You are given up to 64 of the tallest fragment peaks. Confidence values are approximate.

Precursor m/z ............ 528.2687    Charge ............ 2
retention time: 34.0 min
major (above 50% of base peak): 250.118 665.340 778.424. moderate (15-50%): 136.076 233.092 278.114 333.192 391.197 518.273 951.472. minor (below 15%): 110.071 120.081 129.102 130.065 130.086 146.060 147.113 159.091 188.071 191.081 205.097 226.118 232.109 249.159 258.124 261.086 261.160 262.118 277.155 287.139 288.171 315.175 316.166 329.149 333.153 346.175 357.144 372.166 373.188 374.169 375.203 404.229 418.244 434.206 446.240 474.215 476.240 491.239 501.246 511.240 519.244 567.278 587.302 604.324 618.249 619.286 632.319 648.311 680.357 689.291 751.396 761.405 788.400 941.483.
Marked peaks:
y1	147.11
y2	333.19
y3	404.23
y4	518.27
y5	665.34
y6	778.42
y7	941.48
b2	278.11
b3	391.20
y1-H2O	129.10
y1-NH3	130.09
y2-NH3	316.17
y4-NH3	501.25
y5-NH3	648.31
y6-NH3	761.41
b2-NH3	261.09
b3-H2O	373.19
b3-NH3	374.17
a2	250.12
internal-YL-CO	249.16
internal-AW	258.12
internal-LF	261.16
internal-FN	262.12
internal-YL	277.16
internal-FNA	333.15
internal-NAW	372.17
internal-LFN	375.20
internal-LFNA	446.24
immonium F	120.08
immonium Y	136.08
immonium W	159.09
Candidate: NYLFNAWK (confidence 99%)
Chemical formula: C52H70N12O12
Mass error: -0.7 ppm
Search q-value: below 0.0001
From protein: Histidine--tRNA ligase (Amuc_1397, B2UKU8)
Taxon: Akkermansia muciniphila
Observed mass: 1054.523 Da
Stretches of unproven order: none

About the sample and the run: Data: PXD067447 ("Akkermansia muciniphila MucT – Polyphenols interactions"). Sample organism: Akkermansia muciniphila ATCC BAA-835. Recorded for this sample: strain: MucT (ATCC BAA-835); material: cells; medium: basal medium; treatment: vehicle control; time: 12 h. The enzyme used for digestion was trypsin. MS/MS on Orbitrap Exploris 480, fragmentation by HCD.